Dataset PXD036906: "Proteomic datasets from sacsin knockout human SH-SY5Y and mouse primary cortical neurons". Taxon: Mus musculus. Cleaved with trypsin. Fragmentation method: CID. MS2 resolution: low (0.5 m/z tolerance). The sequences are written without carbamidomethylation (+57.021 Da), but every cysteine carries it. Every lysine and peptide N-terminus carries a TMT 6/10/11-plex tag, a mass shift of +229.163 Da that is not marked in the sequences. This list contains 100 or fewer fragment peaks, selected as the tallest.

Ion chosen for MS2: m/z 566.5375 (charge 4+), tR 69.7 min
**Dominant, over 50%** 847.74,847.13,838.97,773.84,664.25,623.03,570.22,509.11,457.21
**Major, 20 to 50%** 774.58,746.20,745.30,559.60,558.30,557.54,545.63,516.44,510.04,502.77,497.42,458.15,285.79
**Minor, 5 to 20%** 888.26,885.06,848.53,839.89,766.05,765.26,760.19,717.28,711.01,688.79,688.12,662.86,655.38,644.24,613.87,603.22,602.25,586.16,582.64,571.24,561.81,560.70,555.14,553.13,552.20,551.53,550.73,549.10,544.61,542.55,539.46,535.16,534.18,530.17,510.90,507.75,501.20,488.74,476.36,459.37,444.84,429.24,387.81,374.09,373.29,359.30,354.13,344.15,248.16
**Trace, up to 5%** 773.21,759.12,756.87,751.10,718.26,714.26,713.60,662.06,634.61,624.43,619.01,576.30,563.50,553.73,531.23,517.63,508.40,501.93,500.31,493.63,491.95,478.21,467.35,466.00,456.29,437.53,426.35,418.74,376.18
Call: NILFGNMEEIYHFHNR
Conf.: 0.99
Lower-ranked matches: -
Formula: C100[13C]4H152N27[15N]O27S; Calculated mass: 2262.1207 Da; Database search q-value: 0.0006; Organism: Mus musculus; Stretches of unproven order: E9-R16
Peak assignments: b1 = 344.15 | a2 = 429.24 | b2 = 457.21 | b2 M+1 = 458.15 | y11(3+) = 497.42 | y12(3+) = 516.44 | y8(2+) = 558.30 | b3 = 570.22 | b3 M+1 = 571.24 | y14(3+) = 603.22 | y9(2+) = 623.03 | y10(2+) = 688.12 | b4 = 717.28 | b4 M+1 = 718.26 | y11(2+) = 745.30 | y12(2+) = 773.84 | y13(2+) = 847.13 | b6 = 888.26